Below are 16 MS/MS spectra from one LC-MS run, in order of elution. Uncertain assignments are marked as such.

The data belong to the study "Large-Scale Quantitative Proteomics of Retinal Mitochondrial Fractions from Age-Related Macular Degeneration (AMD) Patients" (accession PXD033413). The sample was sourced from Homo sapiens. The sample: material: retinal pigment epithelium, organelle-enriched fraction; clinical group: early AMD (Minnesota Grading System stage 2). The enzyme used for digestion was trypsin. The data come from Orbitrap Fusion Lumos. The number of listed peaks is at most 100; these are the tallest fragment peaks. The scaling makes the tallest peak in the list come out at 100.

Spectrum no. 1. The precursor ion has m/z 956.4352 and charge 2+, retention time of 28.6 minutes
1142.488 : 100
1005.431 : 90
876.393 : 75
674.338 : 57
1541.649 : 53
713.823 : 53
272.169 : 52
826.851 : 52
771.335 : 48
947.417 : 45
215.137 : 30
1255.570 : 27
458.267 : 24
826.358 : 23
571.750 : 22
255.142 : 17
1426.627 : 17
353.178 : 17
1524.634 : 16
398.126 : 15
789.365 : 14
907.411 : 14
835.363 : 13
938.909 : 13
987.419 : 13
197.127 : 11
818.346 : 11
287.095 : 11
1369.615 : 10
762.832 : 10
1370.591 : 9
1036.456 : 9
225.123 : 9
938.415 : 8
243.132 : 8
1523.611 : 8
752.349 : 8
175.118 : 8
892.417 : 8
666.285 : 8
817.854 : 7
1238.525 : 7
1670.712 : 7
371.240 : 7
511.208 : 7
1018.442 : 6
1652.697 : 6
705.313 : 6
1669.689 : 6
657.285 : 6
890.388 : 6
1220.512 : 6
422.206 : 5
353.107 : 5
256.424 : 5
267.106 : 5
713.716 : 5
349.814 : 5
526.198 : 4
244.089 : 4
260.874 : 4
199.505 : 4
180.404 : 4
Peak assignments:
- y10, 1142.488
- y9, 1005.431
- y8, 876.393
- y6, 674.338
- y14, 1541.649
- y13++, 713.823
- y2, 272.169
- y15-NH3++, 826.851
- y14++, 771.335
- precursor-H2O++, 947.417
- a2, 215.137
- y11, 1255.570
- y4, 458.267
- y15-H2O++, 826.358
- y10++, 571.750
- y2-NH3, 255.142
- y13, 1426.627
- b3-H2O, 353.178
- y14-NH3, 1524.634
- y7, 789.365
- b8, 907.411
- y15++, 835.363
- y9-H2O, 987.419
- internal VP, 197.127
- internal N(deam)GN, 287.095
- y12, 1369.615
- y14-NH3++, 762.832
- b9, 1036.456
- b2-H2O, 225.123
- b2, 243.132
- b14-H2O, 1523.611
- b7-H2O, 752.349
- y1, 175.118
- b11, 1238.525
- y3, 371.240
- b9-H2O, 1018.442
- y15-NH3, 1652.697
- y13-NH3++, 705.313
- y15, 1669.689
- b6, 657.285
- b8-NH3, 890.388
- b11-H2O, 1220.512
- internal GNLH, 422.206
- internal HE, 267.106
- b5-NH3, 526.198
- internal QN(deam), 244.089
Match: EIQN(deam)GNLHESDSESVPR
Assignment confidence: secure

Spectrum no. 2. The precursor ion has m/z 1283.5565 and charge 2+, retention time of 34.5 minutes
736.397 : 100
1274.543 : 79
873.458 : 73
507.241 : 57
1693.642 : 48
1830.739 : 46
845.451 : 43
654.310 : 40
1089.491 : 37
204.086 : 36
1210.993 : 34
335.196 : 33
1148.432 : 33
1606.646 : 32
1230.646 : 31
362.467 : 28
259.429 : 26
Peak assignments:
- b6, 736.397
- precursor-H2O++, 1274.543
- b7, 873.458
- y5, 507.241
- y15, 1693.642
- y16, 1830.739
- y6, 654.310
- y3, 335.196
- y10, 1148.432
- y14, 1606.646
Match: LKDELHHSGWNTC(cam)SSC(cam)FGDSTK
Assignment confidence: probable

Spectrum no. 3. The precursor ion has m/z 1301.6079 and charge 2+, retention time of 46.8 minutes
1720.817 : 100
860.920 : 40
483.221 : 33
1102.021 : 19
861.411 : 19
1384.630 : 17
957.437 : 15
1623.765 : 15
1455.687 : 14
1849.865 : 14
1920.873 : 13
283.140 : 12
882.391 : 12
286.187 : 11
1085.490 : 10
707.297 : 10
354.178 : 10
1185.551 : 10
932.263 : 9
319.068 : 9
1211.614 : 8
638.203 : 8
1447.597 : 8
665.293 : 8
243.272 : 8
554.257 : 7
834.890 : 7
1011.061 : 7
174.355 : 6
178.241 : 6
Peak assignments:
- y17, 1720.817
- y17++, 860.920
- internal PGQAE, 483.221
- y22++, 1102.021
- y13, 1384.630
- y9, 957.437
- y16, 1623.765
- y14, 1455.687
- y18, 1849.865
- y19, 1920.873
- internal PGQ, 283.140
- b9, 882.391
- y2, 286.187
- y10, 1085.490
- internal APGQ, 354.178
- b7-NH3, 665.293
- b6, 554.257
Match: AQEAPGQAEPPAAAEVQGAGNENEPR(me)
Assignment confidence: outside chance

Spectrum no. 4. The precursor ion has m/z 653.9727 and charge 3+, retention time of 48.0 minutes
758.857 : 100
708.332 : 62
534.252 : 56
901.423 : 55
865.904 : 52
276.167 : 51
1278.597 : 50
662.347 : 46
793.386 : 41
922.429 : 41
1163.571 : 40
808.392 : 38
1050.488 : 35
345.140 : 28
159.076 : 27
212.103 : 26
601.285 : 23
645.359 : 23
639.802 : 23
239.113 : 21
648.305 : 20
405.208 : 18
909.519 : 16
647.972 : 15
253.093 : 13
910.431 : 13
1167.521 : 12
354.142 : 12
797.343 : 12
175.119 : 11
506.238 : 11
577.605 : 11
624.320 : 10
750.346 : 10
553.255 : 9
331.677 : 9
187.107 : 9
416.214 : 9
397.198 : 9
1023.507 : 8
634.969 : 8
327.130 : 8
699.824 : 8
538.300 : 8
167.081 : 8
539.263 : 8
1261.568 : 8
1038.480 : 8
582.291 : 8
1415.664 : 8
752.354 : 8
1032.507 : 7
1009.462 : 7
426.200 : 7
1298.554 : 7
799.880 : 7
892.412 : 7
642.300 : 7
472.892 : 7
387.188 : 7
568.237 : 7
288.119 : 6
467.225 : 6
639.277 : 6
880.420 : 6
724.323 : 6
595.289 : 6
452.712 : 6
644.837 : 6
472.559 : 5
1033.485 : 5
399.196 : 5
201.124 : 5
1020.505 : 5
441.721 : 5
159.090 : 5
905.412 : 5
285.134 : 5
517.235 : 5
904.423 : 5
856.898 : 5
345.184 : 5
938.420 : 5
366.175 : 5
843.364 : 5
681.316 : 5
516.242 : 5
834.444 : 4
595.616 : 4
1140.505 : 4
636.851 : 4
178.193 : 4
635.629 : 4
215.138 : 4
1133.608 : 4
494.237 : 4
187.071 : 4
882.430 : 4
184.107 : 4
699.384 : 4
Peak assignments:
- y12++, 758.857
- y11++, 708.332
- y4, 534.252
- y15++, 901.423
- y14++, 865.904
- y2, 276.167
- y10, 1278.597
- y5, 662.347
- y6, 793.386
- y7, 922.429
- y9, 1163.571
- y13++, 808.392
- y8, 1050.488
- b4, 345.140
- b2, 159.076
- b3-H2O, 212.103
- y15+++, 601.285
- y10++, 639.802
- internal TH, 239.113
- precursor-H2O+++ 13C, 648.305
- y3, 405.208
- precursor-H2O+++, 647.972
- internal HD, 253.093
- b9, 910.431
- b11, 1167.521
- internal THD, 354.142
- b8, 797.343
- y14+++, 577.605
- y12-NH3++, 750.346
- y5++, 331.677
- y6++, 397.198
- y16+++, 634.969
- b4-H2O, 327.130
- y11-NH3++, 699.824
- y10-NH3, 1261.568
- b10, 1038.480
- y9++, 582.291
- y11, 1415.664
- b5-H2O, 426.200
- y13-NH3++, 799.880
- b9-H2O, 892.412
- internal KEE, 387.188
- internal TAD, 288.119
- internal THDL, 467.225
- y7-H2O++, 452.712
- internal VT, 201.124
- y7-H2O, 904.423
- y14-H2O++, 856.898
- internal HDL, 366.175
- y4-H2O, 516.242
- internal HDLQ, 494.237
- internal AD, 187.071
- a9, 882.430
Match: GTADVTHDLQEMKEESR(me)
Assignment confidence: uncertain
Other candidates: GTADVTHDLQEMKEE(me)SR (uncertain)
The site of the modification is ambiguous.

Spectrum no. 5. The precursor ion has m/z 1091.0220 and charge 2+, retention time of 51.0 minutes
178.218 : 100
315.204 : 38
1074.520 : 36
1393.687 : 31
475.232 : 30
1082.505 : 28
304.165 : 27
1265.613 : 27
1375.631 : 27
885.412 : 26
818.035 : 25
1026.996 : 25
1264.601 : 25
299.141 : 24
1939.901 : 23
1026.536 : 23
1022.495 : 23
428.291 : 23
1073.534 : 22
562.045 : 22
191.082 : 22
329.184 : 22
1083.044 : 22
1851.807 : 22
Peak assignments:
- y3, 315.204
- y4, 475.232
- y10 13C, 1265.613
- y11-NH3, 1375.631
- y7, 885.412
- y10, 1264.601
- b3, 329.184
Match: ISQMTNLQELHLC(cam)HC(cam)PAK isolated at M+1
Assignment confidence: probable

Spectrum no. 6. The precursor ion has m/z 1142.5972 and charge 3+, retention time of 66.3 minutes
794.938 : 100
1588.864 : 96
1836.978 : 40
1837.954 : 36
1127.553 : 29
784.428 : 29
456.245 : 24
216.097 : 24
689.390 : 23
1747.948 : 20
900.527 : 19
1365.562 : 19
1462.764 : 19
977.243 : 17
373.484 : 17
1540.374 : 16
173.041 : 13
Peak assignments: no assignments
Match: unidentified

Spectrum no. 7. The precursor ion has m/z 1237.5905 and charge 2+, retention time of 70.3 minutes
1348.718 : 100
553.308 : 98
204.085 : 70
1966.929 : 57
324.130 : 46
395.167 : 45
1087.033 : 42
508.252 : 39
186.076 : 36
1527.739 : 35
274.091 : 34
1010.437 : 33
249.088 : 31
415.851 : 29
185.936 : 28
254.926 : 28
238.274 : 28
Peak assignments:
- y13, 1348.718
- y5, 553.308
- b3, 324.130
- b4, 395.167
- b5, 508.252
- b11, 1010.437
Match: EGHALGGGMEADGPASLQELPPSPR isolated at M+1
Assignment confidence: probable

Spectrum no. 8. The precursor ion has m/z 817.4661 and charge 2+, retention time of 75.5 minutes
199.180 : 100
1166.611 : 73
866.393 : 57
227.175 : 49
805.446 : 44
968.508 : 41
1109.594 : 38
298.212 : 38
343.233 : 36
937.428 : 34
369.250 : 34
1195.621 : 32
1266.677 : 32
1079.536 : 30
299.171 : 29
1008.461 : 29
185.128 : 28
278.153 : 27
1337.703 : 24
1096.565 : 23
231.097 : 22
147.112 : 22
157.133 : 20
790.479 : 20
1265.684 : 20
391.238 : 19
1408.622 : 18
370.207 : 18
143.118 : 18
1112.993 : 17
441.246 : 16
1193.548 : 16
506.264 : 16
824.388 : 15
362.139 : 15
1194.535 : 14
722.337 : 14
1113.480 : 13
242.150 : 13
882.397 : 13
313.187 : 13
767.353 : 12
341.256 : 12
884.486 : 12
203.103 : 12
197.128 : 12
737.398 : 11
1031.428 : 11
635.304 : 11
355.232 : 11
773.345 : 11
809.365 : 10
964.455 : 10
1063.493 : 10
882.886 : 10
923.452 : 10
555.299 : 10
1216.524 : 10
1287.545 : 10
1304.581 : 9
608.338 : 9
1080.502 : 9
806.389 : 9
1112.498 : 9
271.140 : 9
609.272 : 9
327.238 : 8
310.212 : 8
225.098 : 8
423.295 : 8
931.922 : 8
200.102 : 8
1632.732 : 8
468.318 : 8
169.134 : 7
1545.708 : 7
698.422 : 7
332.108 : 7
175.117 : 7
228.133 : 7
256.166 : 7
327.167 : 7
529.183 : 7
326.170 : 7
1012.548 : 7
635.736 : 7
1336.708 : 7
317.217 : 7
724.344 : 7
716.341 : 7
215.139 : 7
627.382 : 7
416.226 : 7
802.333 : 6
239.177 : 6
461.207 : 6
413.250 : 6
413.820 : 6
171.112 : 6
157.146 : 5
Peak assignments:
- y13, 1166.611
- y12, 1109.594
- b3, 298.212
- y3, 343.233
- b4, 369.250
- b2, 185.128
- y1, 147.112
- a2, 157.133
- y14, 1265.684
- a4, 341.256
- y9, 884.486
- y12++, 555.299
- b5, 468.318
- y7, 698.422
- internal AVG, 228.133
- y11, 1012.548
- y15, 1336.708
- y6, 627.382
Match: ALLAVGPGAGEAQGVPVK
Assignment confidence: secure

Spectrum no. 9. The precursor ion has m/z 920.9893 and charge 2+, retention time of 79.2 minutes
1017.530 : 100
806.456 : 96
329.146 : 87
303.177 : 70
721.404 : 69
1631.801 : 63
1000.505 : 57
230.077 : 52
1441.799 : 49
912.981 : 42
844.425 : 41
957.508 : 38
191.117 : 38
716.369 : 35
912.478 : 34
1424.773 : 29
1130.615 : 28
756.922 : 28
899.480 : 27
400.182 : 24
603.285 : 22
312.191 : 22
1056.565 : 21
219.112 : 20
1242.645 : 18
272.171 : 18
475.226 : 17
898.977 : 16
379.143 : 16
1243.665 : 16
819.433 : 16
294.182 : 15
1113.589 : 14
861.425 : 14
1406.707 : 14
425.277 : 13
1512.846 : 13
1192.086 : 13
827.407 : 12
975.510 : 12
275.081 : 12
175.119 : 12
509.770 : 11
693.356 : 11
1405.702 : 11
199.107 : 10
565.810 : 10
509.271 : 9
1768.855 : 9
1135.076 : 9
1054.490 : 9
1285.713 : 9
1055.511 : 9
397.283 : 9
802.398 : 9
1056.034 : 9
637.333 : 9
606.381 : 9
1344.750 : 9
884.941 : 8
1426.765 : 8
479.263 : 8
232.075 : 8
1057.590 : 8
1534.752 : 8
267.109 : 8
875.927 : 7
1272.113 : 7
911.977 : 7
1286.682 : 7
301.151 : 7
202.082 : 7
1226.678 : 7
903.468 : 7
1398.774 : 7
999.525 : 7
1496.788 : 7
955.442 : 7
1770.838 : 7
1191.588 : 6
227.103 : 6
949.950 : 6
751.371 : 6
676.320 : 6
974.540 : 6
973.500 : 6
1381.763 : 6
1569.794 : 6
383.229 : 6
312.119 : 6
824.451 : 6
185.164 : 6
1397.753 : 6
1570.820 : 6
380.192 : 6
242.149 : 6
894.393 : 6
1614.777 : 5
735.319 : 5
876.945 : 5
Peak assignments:
- y8, 1017.530
- y14++, 806.456
- b3, 329.146
- y12++, 721.404
- y8-NH3, 1000.505
- b2, 230.077
- y12, 1441.799
- precursor-NH3++ 13C, 912.981
- precursor-NH3++, 912.478
- y12-NH3, 1424.773
- y9, 1130.615
- y13++, 756.922
- b4, 400.182
- internal PTI, 312.191
- y2, 272.171
- y6, 819.433
- internal PTI-H2O, 294.182
- y9-NH3, 1113.589
- internal PTII, 425.277
- y13, 1512.846
- y1, 175.119
- y8++ 13C, 509.770
- b7-H2O, 693.356
- internal PT, 199.107
- y9++, 565.810
- y8++, 509.271
- y6-NH3, 802.398
- y11, 1344.750
- precursor-H2O++, 911.977
- a3, 301.151
- a2, 202.082
- y10-NH3, 1226.678
- y8-H2O, 999.525
- internal APTI, 383.229
- b3-NH3, 312.119
- b8, 824.451
Match: NDVAPTIIPTPMYRPR
Assignment confidence: secure

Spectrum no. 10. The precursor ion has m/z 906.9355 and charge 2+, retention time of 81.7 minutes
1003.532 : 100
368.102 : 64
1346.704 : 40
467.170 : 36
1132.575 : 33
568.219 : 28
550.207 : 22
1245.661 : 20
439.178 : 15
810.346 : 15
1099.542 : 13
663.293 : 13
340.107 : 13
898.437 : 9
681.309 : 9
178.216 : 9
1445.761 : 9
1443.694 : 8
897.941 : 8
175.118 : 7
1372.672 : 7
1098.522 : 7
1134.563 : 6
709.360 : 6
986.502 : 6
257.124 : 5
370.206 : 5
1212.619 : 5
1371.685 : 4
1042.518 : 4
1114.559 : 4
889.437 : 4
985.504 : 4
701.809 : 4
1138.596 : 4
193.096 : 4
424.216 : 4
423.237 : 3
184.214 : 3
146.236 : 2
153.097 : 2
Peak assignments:
- y9, 1003.532
- b3, 368.102
- y12, 1346.704
- b4, 467.170
- y10, 1132.575
- b5, 568.219
- b5-H2O, 550.207
- y11, 1245.661
- a4, 439.178
- b7, 810.346
- b6-H2O, 663.293
- a3, 340.107
- precursor-H2O++ 13C, 898.437
- b6, 681.309
- y13, 1445.761
- precursor-H2O++, 897.941
- y1, 175.118
- y9-NH3, 986.502
- y10-H2O, 1114.559
- y3, 423.237
Match: C(pyrocam)SHVTLEPGANQITFR
Assignment confidence: uncertain

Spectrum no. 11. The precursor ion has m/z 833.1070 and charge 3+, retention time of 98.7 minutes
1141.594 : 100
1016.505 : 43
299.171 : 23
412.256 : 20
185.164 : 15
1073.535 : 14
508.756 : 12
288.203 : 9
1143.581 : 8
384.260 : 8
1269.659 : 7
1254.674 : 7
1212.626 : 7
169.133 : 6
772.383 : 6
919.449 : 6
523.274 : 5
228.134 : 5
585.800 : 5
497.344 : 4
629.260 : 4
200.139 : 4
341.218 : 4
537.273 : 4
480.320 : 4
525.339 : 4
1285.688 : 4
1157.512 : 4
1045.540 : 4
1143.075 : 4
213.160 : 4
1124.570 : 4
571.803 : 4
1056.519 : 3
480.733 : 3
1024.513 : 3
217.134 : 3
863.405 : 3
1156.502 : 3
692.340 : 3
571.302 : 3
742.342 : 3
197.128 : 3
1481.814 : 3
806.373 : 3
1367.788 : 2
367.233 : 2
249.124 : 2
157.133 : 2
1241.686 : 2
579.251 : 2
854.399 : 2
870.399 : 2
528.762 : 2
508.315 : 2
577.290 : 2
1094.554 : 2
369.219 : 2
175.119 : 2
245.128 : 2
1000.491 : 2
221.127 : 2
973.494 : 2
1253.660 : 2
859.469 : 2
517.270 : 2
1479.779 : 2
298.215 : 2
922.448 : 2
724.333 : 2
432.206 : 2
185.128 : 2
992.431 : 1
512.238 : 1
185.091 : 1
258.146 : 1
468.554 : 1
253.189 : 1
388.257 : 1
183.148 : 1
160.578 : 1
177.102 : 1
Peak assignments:
- y9, 1016.505
- a2, 185.164
- y9++, 508.756
- y21++ 13C, 1143.581
- y11, 1212.626
- y7, 772.383
- y8, 919.449
- internal PFTN(-nh3)GE, 629.260
- b12, 1285.688
- y21++, 1143.075
- b2, 213.160
- internal PSQEHL, 692.340
- b14, 1481.814
- internal PSQEH, 579.251
- y20++, 1094.554
- y14, 1479.779
- y2-NH3, 258.146
- y3, 388.257
Match: VIPSQEHLNGPLPVPFTN(-nh3)GEIQK
Assignment confidence: outside chance

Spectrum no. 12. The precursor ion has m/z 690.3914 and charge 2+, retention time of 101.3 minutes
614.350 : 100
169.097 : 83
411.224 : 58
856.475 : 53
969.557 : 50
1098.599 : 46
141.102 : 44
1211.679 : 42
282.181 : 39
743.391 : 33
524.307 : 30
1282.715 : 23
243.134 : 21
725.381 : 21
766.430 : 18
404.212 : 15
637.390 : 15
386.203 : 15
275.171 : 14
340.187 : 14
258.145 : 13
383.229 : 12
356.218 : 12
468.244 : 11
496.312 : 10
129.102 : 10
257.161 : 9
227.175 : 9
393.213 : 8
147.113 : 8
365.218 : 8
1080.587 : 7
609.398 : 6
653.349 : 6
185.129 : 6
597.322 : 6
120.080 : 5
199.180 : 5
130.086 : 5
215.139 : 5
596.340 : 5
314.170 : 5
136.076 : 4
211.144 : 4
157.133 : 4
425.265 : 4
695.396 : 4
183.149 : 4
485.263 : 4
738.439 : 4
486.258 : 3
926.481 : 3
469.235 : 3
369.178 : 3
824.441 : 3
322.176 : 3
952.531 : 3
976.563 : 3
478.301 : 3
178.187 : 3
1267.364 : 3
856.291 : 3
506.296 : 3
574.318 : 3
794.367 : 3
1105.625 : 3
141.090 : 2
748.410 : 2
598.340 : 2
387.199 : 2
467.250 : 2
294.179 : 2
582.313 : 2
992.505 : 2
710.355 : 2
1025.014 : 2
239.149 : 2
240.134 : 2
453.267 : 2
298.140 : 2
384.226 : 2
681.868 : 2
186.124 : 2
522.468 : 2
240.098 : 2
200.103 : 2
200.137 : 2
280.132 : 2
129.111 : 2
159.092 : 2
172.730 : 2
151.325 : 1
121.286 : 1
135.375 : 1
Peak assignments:
- y5, 614.350
- b2, 169.097
- b4, 411.224
- y7, 856.475
- y8, 969.557
- y9, 1098.599
- a2, 141.102
- y10, 1211.679
- b3, 282.181
- y6, 743.391
- b5, 524.307
- y11, 1282.715
- internal LE, 243.134
- y6-H2O, 725.381
- b7, 766.430
- y3, 404.212
- b6, 637.390
- y3-H2O, 386.203
- y2, 275.171
- internal LEP, 340.187
- y2-NH3, 258.145
- a4, 383.229
- internal LEL, 356.218
- internal PIEQ, 468.244
- a5, 496.312
- y1-H2O, 129.102
- y2-H2O, 257.161
- internal LL, 227.175
- b4-H2O, 393.213
- y1, 147.113
- y9-H2O, 1080.587
- a6, 609.398
- internal AL, 185.129
- y5-NH3, 597.322
- internal LL-CO, 199.180
- y1-NH3, 130.086
- internal LE-CO, 215.139
- y5-H2O, 596.340
- internal ALE, 314.170
- internal PI, 211.144
- internal AL-CO, 157.133
- internal PI-CO, 183.149
- internal ELLE, 485.263
- a7, 738.439
- internal LEP-H2O, 322.176
- y8-NH3, 952.531
- b9, 976.563
- b5-H2O, 506.296
- b10, 1105.625
- internal LLEP, 453.267
- precursor-NH3++, 681.868
Match: PALELLEPIEQK
Assignment confidence: secure

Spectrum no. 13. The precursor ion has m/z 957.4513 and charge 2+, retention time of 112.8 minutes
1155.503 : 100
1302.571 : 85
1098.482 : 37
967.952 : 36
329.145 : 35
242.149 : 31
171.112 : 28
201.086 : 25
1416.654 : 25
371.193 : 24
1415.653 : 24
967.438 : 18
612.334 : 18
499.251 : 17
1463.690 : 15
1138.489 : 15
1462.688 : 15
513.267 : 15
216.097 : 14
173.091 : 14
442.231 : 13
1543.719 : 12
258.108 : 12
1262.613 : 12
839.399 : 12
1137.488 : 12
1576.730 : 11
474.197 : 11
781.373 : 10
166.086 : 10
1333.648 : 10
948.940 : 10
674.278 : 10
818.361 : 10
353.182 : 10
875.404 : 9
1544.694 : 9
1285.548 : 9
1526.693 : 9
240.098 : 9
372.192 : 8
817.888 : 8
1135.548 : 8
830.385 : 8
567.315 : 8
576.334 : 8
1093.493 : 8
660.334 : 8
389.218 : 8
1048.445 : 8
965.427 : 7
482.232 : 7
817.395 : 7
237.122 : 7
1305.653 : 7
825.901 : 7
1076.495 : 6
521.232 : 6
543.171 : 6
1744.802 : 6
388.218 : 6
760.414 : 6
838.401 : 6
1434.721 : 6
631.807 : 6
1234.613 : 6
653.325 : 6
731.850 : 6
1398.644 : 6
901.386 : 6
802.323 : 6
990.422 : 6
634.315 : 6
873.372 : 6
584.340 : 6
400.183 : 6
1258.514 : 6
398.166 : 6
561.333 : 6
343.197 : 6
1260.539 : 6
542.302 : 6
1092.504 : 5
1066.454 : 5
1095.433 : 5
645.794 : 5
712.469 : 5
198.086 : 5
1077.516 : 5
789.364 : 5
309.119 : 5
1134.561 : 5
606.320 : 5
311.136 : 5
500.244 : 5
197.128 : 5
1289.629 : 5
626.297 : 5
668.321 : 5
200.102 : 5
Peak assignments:
- y11, 1155.503
- y12, 1302.571
- y10, 1098.482
- internal AEQ, 329.145
- b3, 242.149
- b2, 171.112
- internal AE, 201.086
- y13 13C, 1416.654
- b4, 371.193
- y13, 1415.653
- b6, 612.334
- b5, 499.251
- b14 13C, 1463.690
- y11-NH3, 1138.489
- b14, 1462.688
- internal NT, 216.097
- internal TA, 173.091
- internal AEQL, 442.231
- y14, 1543.719
- internal EQ, 258.108
- y11-H2O, 1137.488
- b15, 1576.730
- y1, 166.086
- precursor-NH3++, 948.940
- y6, 674.278
- b4-H2O, 353.182
- y12-NH3, 1285.548
- y14-NH3, 1526.693
- internal EQ-H2O, 240.098
- internal QLF, 389.218
- y2, 237.122
- y13-NH3, 1398.644
- y7, 802.323
- y8, 873.372
- a6, 584.340
- a4, 343.197
- internal NT-H2O, 198.086
- internal AEQ-H2O, 311.136
- internal QA, 200.102
Match: AVAEQLFGPQAQAENTAF, carrying a sodium ion in place of a proton (+21.982 Da) at an undetermined site
Assignment confidence: probable

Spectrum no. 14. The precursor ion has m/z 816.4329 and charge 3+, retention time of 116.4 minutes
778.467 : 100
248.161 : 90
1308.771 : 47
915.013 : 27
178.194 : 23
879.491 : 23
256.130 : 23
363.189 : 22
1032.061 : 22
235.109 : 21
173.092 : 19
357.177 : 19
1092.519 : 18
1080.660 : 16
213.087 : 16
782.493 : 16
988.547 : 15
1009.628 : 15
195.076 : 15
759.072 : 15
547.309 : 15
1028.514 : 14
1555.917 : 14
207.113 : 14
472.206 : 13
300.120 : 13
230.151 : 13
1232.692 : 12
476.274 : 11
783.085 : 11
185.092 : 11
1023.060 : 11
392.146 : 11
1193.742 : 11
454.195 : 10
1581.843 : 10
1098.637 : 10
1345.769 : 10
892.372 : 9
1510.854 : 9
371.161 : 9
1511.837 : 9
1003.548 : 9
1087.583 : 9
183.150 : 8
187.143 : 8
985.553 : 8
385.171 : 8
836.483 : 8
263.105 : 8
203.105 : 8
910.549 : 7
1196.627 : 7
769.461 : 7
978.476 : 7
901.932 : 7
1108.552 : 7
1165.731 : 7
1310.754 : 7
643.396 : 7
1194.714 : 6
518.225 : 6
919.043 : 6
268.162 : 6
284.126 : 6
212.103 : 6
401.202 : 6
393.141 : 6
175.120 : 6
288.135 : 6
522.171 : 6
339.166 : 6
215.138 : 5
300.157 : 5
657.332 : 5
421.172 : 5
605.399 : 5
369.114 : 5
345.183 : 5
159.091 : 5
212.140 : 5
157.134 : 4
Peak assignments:
- y14++, 778.467
- y2, 248.161
- y17++, 915.013
- y16++, 879.491
- b3-H2O, 256.130
- y3, 363.189
- b2, 173.092
- internal DP, 213.087
- y18++, 988.547
- y21+++, 759.072
- y5, 547.309
- y14, 1555.917
- b5, 472.206
- internal TES(-h2o), 300.120
- y2-H2O, 230.151
- y11, 1232.692
- y4, 476.274
- internal DP-CO, 185.092
- y19++, 1023.060
- b5-H2O, 454.195
- y12, 1345.769
- b9, 892.372
- y20++, 1087.583
- b4-H2O, 385.171
- y14-H2O++, 769.461
- internal PILYR, 643.396
- internal ALDT, 401.202
- internal S(-h2o)FA, 288.135
- internal ALD, 300.157
- internal FASD, 421.172
- y3-H2O, 345.183
Match: TATES(-h2o)FASDPILYRPVAVALDTK
Assignment confidence: uncertain
Other candidates: TATE(-h2o)SFASDPILYRPVAVALDTK (outside chance); TAT(-h2o)ESFASDPILYRPVAVALDTK (outside chance)
The site of the modification is ambiguous.

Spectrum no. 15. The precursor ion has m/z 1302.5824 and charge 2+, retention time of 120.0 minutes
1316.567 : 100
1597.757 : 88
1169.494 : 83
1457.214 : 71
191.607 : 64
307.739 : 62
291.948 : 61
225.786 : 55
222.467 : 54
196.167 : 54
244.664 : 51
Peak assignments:
- y11, 1316.567
- y14, 1597.757
- y10, 1169.494
Match: VFMGC(cam)PGQEPALFSTDNDDFTVR isolated at M+1
Assignment confidence: uncertain

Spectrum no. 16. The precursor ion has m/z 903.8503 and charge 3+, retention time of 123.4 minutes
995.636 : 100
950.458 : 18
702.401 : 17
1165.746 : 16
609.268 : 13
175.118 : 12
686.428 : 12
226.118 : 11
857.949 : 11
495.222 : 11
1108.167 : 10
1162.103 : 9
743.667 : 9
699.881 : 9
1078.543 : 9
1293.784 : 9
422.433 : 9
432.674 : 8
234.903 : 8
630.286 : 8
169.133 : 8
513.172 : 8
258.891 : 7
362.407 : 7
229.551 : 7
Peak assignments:
- y9, 995.636
- b8, 950.458
- y11, 1165.746
- b5, 609.268
- y1, 175.118
- y6, 686.428
- internal PQ, 226.118
- b15++, 857.949
- b4, 495.222
- y20++, 1108.167
- b12-H2O++, 699.881
- b9, 1078.543
- y12, 1293.784
Match: N(deam)ELHNLLDKPQLQGIPVLVLGNKR
Assignment confidence: probable